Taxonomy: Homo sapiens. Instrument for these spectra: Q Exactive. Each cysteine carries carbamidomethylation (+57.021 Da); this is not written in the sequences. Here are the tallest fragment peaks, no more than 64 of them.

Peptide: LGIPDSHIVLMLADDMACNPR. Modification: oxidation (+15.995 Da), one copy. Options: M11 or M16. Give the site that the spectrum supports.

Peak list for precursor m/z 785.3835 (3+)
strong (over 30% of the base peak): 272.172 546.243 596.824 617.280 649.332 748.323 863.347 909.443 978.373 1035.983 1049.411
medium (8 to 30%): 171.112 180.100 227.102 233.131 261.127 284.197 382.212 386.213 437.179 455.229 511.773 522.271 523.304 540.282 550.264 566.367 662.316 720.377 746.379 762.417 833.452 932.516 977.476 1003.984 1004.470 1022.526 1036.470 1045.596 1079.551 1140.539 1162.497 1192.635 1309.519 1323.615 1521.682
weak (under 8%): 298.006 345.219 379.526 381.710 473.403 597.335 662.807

The modification must be on M11, not on M16, to fit b_11^2 at 596.824, y_8 at 978.373 and y_9 at 1049.411. Answer: M11 (LGIPDSHIVLM[+15.9949]LADDMACNPR).

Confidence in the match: very strong, 99%
Annotated peaks: 171.112 -> b_2, 233.131 -> int LM[+15.9949]-CO, 261.127 -> int LM[+15.9949], 272.172 -> y_2, 284.197 -> b_3, 386.213 -> y_3, 437.179 -> int PDSH, 523.304 -> b_10^2, 546.243 -> y_4, 550.264 -> int PDSHI, 596.824 -> b_11^2, 597.335 -> b_11^2 M+1, 617.280 -> y_5, 649.332 -> int PDSHIV, 720.377 -> b_7, 748.323 -> y_6, 833.452 -> b_8, 863.347 -> y_7, 932.516 -> b_9, 978.373 -> y_8, 1003.984 -> y_18-CH4SO^2, 1004.470 -> y_18-CH4SO^2 M+1, 1035.983 -> y_18^2, 1036.470 -> y_18^2 M+1, 1045.596 -> b_10, 1049.411 -> y_9, 1162.497 -> y_10, 1192.635 -> b_11, 1309.519 -> y_11, 1521.682 -> y_13